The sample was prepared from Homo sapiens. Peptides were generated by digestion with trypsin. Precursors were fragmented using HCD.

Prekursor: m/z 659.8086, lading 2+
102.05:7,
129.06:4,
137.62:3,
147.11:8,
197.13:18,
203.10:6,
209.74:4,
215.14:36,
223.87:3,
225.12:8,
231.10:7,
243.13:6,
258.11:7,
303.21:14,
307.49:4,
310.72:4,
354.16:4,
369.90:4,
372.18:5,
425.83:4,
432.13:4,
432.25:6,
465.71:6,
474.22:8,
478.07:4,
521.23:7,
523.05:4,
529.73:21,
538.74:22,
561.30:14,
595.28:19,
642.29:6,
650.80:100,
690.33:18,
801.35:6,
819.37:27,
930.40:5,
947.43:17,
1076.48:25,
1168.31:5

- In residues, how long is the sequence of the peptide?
  Number of residues: 10.

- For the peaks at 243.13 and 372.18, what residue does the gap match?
  That is a gap of 129.05, so it matches glutamate (E) (residue mass 129.04).

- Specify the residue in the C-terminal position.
  Lysine [K].

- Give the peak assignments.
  [(147.11, "y(1) +K"), (303.21, "y(2) +R"), (432.25, "y(3) +E"), (561.30, "y(4) +E"), (690.33, "y(5) +E"), (819.37, "y(6) +E"), (947.43, "y(7) +Q"), (474.22, "y(7)++"), (1076.48, "y(8) +E"), (538.74, "y(8)++"), (595.28, "y(9)++ +L"), (243.13, "b(2) +EL"), (372.18, "b(3) +E"), (801.35, "y(6)-H2O"), (930.40, "y(7)-NH3"), (465.71, "y(7)-NH3++"), (529.73, "y(8)-H2O++"), (225.12, "b(2)-H2O"), (354.16, "b(3)-H2O"), (102.05, "a(1)"), (215.14, "a(2)"), (650.80, "precursor-H2O++"), (258.11, "EQ internal")]

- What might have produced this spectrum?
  {"ELEQEEEERK": "99%"}

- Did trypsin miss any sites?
  1, after R9.

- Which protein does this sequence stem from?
  Histone acetyltransferase p300 (EP300, Q09472), residues 1519 to 1528; it is shared, with other genes numbering 1.

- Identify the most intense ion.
  The peak at m/z 650.80 comes from precursor-H2O++, that is, the whole peptide after loss of water.